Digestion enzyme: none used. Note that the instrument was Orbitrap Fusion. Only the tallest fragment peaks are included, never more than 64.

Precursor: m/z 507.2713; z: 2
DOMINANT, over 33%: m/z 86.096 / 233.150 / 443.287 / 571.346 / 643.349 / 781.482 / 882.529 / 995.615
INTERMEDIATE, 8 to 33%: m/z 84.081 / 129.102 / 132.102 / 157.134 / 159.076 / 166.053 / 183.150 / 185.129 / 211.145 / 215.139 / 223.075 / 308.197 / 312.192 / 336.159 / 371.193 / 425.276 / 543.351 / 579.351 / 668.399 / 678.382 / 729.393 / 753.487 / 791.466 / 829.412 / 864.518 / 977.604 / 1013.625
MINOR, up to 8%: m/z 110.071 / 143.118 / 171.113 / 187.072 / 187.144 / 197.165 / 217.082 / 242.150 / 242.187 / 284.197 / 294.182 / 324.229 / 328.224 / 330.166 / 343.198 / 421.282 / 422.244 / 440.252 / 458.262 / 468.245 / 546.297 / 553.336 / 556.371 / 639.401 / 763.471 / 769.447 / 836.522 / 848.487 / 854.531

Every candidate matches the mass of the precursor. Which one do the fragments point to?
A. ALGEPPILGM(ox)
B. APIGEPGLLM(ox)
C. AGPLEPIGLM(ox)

A; ALGEPPILGM(ox). Matching b and y ions: 13 for A, 4 for B and 6 for C.

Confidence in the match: 0.99
Fragment ions:
y1 166.05
y2 223.08
y3 336.16
y5 546.30
y6 643.35
y8 829.41
b2 185.13
b3 242.15
b4 371.19
b5 468.25
b7 678.38
b8 791.47
b9 848.49
y2-CH4SO 159.08
y6-CH4SO 579.35
a2 157.13
a4 343.20
a5 440.25
a8 763.47
internal-ILG 284.20
internal-PPI 308.20
internal-PIL 324.23
internal-PPIL 421.28
L/I immonium 86.10
Probably co-isolated: KLSEIPLTL/2 at m/z 507.32, with y1 132.10, y2 233.15, b2 242.19, y4 443.29, b4 458.26, y5 556.37, b5 571.35, b6 668.40, b7 781.48, b8 882.53